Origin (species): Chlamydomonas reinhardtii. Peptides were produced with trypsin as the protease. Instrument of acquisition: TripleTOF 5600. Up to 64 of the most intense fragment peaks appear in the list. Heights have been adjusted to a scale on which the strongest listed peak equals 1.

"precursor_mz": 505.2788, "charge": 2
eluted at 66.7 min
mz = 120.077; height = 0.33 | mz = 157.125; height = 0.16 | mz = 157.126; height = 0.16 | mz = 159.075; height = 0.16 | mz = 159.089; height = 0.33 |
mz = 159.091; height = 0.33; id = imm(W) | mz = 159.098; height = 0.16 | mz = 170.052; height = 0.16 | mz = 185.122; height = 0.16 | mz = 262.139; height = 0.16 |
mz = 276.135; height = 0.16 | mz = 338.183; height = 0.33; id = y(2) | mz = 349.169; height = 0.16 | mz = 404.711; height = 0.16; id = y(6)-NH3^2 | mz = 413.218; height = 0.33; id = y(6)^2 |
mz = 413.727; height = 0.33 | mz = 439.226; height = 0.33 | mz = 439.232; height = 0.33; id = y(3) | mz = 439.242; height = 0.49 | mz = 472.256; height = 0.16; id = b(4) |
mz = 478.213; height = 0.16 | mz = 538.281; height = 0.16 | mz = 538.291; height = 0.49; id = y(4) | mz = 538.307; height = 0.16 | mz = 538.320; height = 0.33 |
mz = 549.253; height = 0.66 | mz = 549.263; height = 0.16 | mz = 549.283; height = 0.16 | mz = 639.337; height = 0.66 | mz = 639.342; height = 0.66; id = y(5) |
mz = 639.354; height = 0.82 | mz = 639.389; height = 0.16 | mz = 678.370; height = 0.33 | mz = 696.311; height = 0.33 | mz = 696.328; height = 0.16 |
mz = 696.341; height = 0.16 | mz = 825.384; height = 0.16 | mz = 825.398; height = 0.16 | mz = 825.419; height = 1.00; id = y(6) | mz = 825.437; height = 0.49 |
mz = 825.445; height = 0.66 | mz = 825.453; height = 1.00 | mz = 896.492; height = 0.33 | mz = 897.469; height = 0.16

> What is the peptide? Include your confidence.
{"LAWTVTYR": "99%"}

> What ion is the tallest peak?
m/z 825.419: y(6), the last 6 residues (WTVTYR), charge 1+.

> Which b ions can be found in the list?
b4.

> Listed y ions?
y2, y3, y4, y5 and y6.